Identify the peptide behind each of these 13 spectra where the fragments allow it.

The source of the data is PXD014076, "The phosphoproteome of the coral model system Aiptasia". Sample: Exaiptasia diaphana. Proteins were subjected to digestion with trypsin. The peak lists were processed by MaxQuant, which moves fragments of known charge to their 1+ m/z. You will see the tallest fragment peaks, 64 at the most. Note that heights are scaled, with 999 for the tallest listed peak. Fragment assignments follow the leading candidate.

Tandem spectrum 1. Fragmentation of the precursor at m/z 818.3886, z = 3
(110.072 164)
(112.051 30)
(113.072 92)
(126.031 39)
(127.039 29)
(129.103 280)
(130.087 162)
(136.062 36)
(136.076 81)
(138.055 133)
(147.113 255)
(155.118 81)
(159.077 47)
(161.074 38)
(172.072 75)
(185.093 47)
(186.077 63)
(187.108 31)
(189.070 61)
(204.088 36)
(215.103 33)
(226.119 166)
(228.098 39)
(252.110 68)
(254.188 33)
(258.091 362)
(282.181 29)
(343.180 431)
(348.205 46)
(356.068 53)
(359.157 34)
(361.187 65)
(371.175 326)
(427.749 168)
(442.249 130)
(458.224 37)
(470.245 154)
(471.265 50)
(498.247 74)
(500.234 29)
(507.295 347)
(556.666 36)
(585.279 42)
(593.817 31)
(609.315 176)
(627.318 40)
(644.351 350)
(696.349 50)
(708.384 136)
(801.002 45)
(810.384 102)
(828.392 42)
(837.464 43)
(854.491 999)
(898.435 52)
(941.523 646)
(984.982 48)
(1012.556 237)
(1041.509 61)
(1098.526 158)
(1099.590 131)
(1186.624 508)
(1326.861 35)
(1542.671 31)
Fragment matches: 147.113 y1 +K, 507.295 y4 +NFV, 644.351 y5 +H, 854.491 y7 +PL, 427.749 y7^2, 941.523 y8 +S, 471.265 y8^2, 1012.556 y9 +A, 1099.590 y10 +S, 1186.624 y11 +S, 593.817 y11^2, 189.070 b2 +GM, 356.068 b3 +S[+79.9663], 129.103 y1-18, 130.087 y1-17, 837.464 y7-17, 258.091 b3-98, 371.175 b4-98, 470.245 b5-98, 828.392 b8-98, 1041.509 b10-98, 1098.526 b11-98, 161.074 a2, 159.077 int(AS), 172.072 int(NG), 185.093 int(SP), 187.108 int(VD-28), 215.103 int(VD), 252.110 int(HN), 348.205 int(PLH), 359.157 int(DKD), 361.187 int(NFV), 458.224 int(VDKD), 498.247 int(HNFV), 609.315 int(PLHNF), 708.384 int(PLHNFV), 110.072 Imm-H
Best candidate: GMS[+79.9663]LVDKDVNGASSASPLHNFVK - 0.99

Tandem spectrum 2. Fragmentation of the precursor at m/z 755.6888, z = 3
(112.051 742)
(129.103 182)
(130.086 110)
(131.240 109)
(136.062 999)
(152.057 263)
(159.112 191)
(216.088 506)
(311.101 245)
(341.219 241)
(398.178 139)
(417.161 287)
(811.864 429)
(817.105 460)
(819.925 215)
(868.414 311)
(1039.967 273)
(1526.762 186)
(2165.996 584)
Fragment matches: 341.219 y3 +PPK, 811.864 y14^2, 868.414 y15^2 +I, 1039.967 y18^2 +DDI, 2165.996 y19 +S, 417.161 b4, 129.103 y1-18, 130.086 y1-17, 159.112 a2
Best candidate: VSDDIILESQDSPTKDT[+79.9663]PPK - 0.40 or VSDDIILESQDS[+79.9663]PTKDTPPK - 0.35 or VSDDIILES[+79.9663]QDSPTKDTPPK - 0.05 or VSDDIILESQDSPT[+79.9663]KDTPPK - 0.05
Too few site-determining ions to place the modification firmly.

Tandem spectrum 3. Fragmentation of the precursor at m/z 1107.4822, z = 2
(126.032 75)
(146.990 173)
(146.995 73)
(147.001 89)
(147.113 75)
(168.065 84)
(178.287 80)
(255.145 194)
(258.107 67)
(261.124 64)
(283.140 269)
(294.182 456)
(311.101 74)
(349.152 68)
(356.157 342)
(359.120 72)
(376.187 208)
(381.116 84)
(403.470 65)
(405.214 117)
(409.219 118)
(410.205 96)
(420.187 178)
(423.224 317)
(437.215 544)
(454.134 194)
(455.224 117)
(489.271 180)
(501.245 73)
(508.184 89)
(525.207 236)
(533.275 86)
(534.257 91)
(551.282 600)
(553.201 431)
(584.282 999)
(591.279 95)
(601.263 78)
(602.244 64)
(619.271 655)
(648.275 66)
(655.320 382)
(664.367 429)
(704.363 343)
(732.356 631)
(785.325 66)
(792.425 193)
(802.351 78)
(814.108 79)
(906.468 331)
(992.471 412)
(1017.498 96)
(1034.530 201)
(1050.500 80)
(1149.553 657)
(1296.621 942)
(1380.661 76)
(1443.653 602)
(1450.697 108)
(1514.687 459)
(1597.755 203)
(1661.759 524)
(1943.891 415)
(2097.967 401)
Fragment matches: 147.113 y1 +K, 294.182 y2 +F, 423.224 y3 +E, 551.282 y4 +Q, 664.367 y5 +I, 792.425 y6 +Q, 906.468 y7 +N, 1034.530 y8 +Q, 1149.553 y9 +D, 1296.621 y10 +F, 1443.653 y11 +M[+15.9949], 1514.687 y12 +A, 1661.759 y13 +F, 454.134 b4, 553.201 b5 +V, 405.214 y3-18, 533.275 y4-18, 534.257 y4-17, 1017.498 y8-17, 1450.697 y12-64, 1597.755 y13-64, 1943.891 y16-98, 356.157 b4-98, 455.224 b5-98, 525.207 a5, 258.107 int(QE), 381.116 int(S[+79.9663]NV)
Best candidate: ATS[+79.9663]NVFAM[+15.9949]FDQNQIQEFK - 0.80 or AT[+79.9663]SNVFAM[+15.9949]FDQNQIQEFK - 0.20
Too few site-determining ions to place the modification firmly.

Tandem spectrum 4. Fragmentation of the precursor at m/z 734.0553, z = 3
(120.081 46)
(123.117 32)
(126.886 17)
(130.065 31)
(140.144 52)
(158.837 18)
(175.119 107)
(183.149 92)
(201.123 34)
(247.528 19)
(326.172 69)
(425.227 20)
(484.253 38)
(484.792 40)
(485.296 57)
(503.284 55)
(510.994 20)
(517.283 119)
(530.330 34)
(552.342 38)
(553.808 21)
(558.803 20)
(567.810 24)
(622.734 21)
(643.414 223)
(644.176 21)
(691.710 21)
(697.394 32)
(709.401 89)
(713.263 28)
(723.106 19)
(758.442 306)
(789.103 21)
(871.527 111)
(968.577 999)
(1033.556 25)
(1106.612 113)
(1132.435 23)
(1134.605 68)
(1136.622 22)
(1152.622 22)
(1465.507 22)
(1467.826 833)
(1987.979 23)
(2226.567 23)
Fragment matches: 175.119 y1 +R, 530.330 y4 +LIE, 643.414 y5 +L, 758.442 y6 +D, 871.527 y7 +L, 968.577 y8 +P, 484.792 y8^2, 484.253 b4, 709.401 b6 +PK, 697.394 y12-98^2, 1134.605 b10-98, 567.810 b10-98^2, 326.172 int(PLD), 552.342 int(PLDLL)
Best candidate: TPERPKS[+79.9663]WGLPLDLLIER - 0.90

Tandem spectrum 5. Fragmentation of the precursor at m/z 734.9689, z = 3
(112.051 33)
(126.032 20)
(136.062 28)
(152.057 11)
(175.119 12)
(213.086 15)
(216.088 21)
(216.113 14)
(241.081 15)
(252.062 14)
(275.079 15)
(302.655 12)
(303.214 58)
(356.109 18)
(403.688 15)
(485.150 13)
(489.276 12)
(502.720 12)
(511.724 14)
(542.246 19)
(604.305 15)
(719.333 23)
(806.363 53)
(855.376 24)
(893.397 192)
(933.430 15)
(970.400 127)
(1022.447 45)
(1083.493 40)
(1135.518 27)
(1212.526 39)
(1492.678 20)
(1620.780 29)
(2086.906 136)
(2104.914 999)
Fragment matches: 175.119 y1 +R, 303.214 y2 +K, 489.276 y4 +AD, 604.305 y5 +D, 302.655 y5^2, 719.333 y6 +D, 806.363 y7 +S, 403.688 y7^2, 893.397 y8 +S, 1022.447 y9 +E, 511.724 y9^2, 1135.518 y10 +L, 1492.678 y13 +EID, 1620.780 y14 +K, 356.109 b5^2, 502.720 y9-18^2, 241.081 b2-98, 485.150 b4-98, 855.376 b7-98, 970.400 b8-98, 1083.493 b9-98, 542.246 b9-98^2, 1212.526 b10-98
Best candidate: [+42.0106]-S[+79.9663]EDEKEIDLESSDDADKR - 0.99

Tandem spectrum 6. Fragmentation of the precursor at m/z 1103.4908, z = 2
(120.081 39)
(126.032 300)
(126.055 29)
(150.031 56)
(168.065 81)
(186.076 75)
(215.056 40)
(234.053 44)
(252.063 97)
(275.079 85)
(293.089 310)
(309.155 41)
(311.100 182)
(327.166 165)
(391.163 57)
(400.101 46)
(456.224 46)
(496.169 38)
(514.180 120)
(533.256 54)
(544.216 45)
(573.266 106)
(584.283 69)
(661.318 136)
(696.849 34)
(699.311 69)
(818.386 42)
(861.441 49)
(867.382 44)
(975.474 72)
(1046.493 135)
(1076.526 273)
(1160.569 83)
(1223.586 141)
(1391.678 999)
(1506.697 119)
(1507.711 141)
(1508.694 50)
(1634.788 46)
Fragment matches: 533.256 y4, 661.318 y5 +Q, 861.441 y7 +SI, 975.474 y8 +N, 1076.526 y9 +T, 1223.586 y10 +F, 1391.678 y12 +PA, 1506.697 y13 +D, 1634.788 y14 +Q, 327.166 b4-98, 391.163 int(FQD), 120.081 Imm-F, 1507.711 y13+i
Best candidate: GSS[+79.9663]IFQDPAFTNSIQEQEK - 0.60 or GS[+79.9663]SIFQDPAFTNSIQEQEK - 0.35
Too few site-determining ions to place the modification firmly.

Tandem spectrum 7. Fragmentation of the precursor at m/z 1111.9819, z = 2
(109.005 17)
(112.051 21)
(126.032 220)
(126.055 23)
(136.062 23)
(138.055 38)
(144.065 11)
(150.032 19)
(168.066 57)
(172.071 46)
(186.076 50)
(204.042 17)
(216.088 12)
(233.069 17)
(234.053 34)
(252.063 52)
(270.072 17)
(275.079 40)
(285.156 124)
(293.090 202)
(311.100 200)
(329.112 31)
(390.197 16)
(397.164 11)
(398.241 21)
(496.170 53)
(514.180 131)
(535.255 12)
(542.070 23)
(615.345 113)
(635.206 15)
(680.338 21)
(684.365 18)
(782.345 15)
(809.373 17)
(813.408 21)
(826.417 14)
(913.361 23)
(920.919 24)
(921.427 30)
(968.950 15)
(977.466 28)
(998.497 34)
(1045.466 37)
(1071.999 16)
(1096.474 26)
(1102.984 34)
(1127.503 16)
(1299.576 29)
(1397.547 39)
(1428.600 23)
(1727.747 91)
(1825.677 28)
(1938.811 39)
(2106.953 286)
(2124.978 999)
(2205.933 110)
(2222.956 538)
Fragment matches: 390.197 y3 +QDK, 615.345 y5 +PK, 782.345 y6 +S[+79.9663], 1096.474 y9 +NAE, 1397.547 y12 +GED, 913.361 y16^2, 1938.811 y17 +L, 172.071 b2 +GN, 285.156 b3 +L, 398.241 b4 +L, 826.417 b8, 1127.503 b11 +GED, 684.365 y6-98, 813.408 y7-98, 998.497 y9-98, 1299.576 y12-98, 1428.600 y13-98, 1727.747 y16-98, 920.919 y17-98^2, 977.466 y18-98^2, 680.338 b7-17, 809.373 b8-17, 1102.984 prec-18^2, 2222.956 prec, 921.427 y17-98^2+i
Best candidate: GNLLGNQEGEDNAES[+79.9663]PKQDK - 0.99

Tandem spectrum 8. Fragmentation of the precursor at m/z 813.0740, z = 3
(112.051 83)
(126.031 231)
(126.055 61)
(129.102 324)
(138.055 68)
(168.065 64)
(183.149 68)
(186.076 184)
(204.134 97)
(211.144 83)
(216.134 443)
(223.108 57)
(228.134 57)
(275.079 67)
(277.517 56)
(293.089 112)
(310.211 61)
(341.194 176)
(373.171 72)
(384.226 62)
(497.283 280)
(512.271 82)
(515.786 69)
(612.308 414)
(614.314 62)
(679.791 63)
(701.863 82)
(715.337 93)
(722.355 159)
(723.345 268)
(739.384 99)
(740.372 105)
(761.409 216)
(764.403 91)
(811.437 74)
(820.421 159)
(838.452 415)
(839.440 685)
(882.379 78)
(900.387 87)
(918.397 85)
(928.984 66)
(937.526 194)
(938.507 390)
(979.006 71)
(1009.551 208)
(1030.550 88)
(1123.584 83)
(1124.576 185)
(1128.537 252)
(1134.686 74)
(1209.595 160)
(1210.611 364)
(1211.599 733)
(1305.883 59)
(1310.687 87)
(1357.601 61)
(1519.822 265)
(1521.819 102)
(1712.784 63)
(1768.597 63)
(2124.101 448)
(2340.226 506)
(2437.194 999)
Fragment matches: 204.134 y2 +KG, 341.194 y3 +H, 497.283 y5 +GV, 739.384 y7 +QN, 838.452 y8 +V, 937.526 y9 +V, 1123.584 y11 +DA, 1210.611 y12 +S, 1519.822 y15 +PLV, 216.134 b2 +SK, 918.397 b8, 1128.537 b10 +PL, 715.337 b13^2 +VSD, 722.355 y7-17, 2124.101 y21-98, 384.226 b4-98, 820.421 b8-98, 900.387 b8-18, 1030.550 b10-98, 515.786 b10-98^2, 1209.595 b11-18, 701.863 b14-98^2, 310.211 int(PLV), 373.171 int(VSDA), 512.271 int(PLVSD)
Best candidate: SKS[+79.9663]VTFSTPLVSDAVVQNGVHKG - 0.55 or SKSVT[+79.9663]FSTPLVSDAVVQNGVHKG - 0.30 or SKSVTFST[+79.9663]PLVSDAVVQNGVHKG - 0.05 or SKSVTFS[+79.9663]TPLVSDAVVQNGVHKG - 0.05
Too few site-determining ions to place the modification firmly.

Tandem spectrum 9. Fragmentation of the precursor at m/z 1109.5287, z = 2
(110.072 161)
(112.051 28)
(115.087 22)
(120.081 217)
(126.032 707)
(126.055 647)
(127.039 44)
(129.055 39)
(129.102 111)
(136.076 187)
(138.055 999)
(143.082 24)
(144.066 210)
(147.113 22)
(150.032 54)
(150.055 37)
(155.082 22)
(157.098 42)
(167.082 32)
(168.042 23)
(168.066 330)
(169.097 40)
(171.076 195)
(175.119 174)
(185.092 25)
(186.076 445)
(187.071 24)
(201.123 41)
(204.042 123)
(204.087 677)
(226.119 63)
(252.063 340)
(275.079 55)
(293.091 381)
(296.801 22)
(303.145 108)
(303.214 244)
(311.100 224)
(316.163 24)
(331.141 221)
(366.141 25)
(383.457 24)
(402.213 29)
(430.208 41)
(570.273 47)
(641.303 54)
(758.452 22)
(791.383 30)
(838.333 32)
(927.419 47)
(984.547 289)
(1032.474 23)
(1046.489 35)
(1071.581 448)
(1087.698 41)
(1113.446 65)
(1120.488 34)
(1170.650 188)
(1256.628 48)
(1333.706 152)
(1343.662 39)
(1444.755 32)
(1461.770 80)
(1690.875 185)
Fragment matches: 175.119 y1 +R, 303.214 y2 +K, 758.452 y6, 984.547 y8 +PE, 1071.581 y9 +S, 1170.650 y10 +V, 1333.706 y11 +Y, 1461.770 y12 +Q, 1690.875 y15 +GTA, 1444.755 y12-17, 331.141 b3-98, 430.208 b4-98, 120.081 Imm-F, 136.076 Imm-Y
Best candidate: NS[+79.9663]FVGTAQYVSPELLNDKR - 0.98

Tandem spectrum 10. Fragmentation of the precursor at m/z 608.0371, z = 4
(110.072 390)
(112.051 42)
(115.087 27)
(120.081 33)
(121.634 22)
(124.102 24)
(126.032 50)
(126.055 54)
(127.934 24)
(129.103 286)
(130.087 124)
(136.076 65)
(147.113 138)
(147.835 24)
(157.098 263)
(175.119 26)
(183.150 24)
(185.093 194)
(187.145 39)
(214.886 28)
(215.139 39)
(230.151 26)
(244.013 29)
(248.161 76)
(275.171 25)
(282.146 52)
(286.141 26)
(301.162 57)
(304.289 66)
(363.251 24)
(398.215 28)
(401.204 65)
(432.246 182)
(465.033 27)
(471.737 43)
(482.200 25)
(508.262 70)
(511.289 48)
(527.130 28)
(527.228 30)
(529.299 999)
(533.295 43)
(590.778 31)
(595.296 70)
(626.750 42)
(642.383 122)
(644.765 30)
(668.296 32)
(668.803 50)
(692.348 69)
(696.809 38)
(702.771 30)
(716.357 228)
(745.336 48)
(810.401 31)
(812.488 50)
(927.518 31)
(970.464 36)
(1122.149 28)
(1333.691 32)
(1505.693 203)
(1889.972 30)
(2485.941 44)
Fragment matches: 147.113 y1 +K, 248.161 y2 +T, 432.246 y4 +PS, 529.299 y5 +P, 642.383 y6 +L, 812.488 y8 +GL, 927.518 y9 +D, 185.093 b2 +SP, 129.103 y1-18, 130.087 y1-17, 230.151 y2-18, 511.289 y5-18, 692.348 b7-18, 157.098 a2, 282.146 int(PPS), 286.141 int(DGL), 301.162 int(SGR), 398.215 int(PSGR), 110.072 Imm-H, 136.076 Imm-Y
Best candidate: SPSGRPQS[+79.9663]PGGYNHDGLLPPSTK - 0.50 or SPS[+79.9663]GRPQSPGGYNHDGLLPPSTK - 0.35
Too few site-determining ions to place the modification firmly.

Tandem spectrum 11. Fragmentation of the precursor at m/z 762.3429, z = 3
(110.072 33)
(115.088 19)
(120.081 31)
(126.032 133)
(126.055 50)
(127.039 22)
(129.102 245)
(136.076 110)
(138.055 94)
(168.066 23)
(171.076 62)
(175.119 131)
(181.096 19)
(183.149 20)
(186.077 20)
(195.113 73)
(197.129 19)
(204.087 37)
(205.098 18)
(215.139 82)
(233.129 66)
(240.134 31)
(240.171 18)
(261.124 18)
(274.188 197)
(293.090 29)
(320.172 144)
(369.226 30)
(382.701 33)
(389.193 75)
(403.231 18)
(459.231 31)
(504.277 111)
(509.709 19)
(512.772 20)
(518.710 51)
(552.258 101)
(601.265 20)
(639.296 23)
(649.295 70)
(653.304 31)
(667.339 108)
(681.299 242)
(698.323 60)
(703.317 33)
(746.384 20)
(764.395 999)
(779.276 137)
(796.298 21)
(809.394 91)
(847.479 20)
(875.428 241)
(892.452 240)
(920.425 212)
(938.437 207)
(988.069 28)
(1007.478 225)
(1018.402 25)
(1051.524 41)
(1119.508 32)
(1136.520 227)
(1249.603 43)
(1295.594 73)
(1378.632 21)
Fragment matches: 175.119 y1 +R, 274.188 y2 +V, 403.231 y3 +E, 504.277 y4 +T, 667.339 y5 +Y, 764.395 y6 +P, 382.701 y6^2, 892.452 y7 +Q, 1007.478 y8 +D, 1136.520 y9 +E, 1249.603 y10 +I, 320.172 b2 +RY, 779.276 b5 +S[+79.9663]YE, 518.710 b7^2 +KE, 746.384 y6-18, 875.428 y7-17, 389.193 b3-98, 552.258 b4-98, 681.299 b5-98, 809.394 b6-98, 938.437 b7-98, 1018.402 b7-18, 509.709 b7-18^2, 1051.524 b8-98, 1295.594 b10-98, 233.129 int(PY-28), 261.124 int(PY), 136.076 Imm-Y
Best candidate: RYS[+79.9663]YEKEIEDQPYTEVR - 0.99

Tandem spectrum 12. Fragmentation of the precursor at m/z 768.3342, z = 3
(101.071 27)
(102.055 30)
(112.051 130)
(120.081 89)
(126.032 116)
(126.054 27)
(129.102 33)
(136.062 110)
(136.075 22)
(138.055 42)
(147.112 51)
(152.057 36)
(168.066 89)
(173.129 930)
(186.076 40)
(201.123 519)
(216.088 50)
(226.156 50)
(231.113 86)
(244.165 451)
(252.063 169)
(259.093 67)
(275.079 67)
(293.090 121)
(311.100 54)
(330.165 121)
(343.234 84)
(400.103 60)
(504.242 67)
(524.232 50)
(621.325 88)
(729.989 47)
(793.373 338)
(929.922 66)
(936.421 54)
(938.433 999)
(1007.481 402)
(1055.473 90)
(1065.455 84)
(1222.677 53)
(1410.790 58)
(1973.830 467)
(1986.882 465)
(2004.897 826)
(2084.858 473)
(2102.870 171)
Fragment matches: 147.112 y1 +K, 244.165 y2 +P, 343.234 y3 +V, 621.325 y5 +YD, 793.373 y7 +GD, 1055.473 y9 +DF, 1973.830 y17, 2102.870 y18 +E, 201.123 b2 +TV, 330.165 b3 +E, 129.102 y1-18, 226.156 y2-18, 938.433 y17-98^2, 2004.897 y18-98, 2084.858 y18-18, 173.129 a2, 101.071 Imm-Q, 102.055 Imm-E, 120.081 Imm-F, 136.075 Imm-Y
Best candidate: TVEPRPES[+79.9663]GSQDFGDYDVPK - 0.50 or TVEPRPESGS[+79.9663]QDFGDYDVPK - 0.40
Too few site-determining ions to place the modification firmly.

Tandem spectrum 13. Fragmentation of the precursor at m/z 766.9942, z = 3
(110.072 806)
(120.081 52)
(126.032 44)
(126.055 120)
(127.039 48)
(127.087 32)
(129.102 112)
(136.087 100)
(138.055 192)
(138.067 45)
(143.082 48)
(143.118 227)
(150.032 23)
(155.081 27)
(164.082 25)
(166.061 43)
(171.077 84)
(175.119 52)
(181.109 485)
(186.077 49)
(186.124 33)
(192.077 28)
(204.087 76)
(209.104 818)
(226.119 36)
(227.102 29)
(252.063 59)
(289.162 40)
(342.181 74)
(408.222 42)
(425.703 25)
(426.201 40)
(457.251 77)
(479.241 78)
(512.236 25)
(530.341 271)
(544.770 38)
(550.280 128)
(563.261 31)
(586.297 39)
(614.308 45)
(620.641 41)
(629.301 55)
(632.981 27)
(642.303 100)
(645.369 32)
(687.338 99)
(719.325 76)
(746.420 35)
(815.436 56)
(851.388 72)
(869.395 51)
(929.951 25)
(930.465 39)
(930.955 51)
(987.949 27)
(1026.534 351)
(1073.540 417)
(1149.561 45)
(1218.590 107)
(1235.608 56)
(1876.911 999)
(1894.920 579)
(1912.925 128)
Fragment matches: 175.119 y1 +R, 289.162 y2 +N, 530.341 y4 +KL, 645.369 y5 +D, 746.420 y6 +T, 209.104 b2 +HA, 550.280 b5 +PPF, 687.338 b6 +H, 425.703 b7^2 +Y, 815.436 y7-98, 408.222 y7-98^2, 1026.534 y9-98, 181.109 a2, 342.181 int(PPF), 479.241 int(PPFH), 642.303 int(PPFHY), 110.072 Imm-H, 120.081 Imm-F
Best candidate: HAPPFHYS[+79.9663]SAPNS[+79.9663]TDKLNR - 0.45 or HAPPFHYSS[+79.9663]APNS[+79.9663]TDKLNR - 0.45 or HAPPFHY[+79.9663]SSAPNS[+79.9663]TDKLNR - 0.05
Too few site-determining ions to place the modification firmly.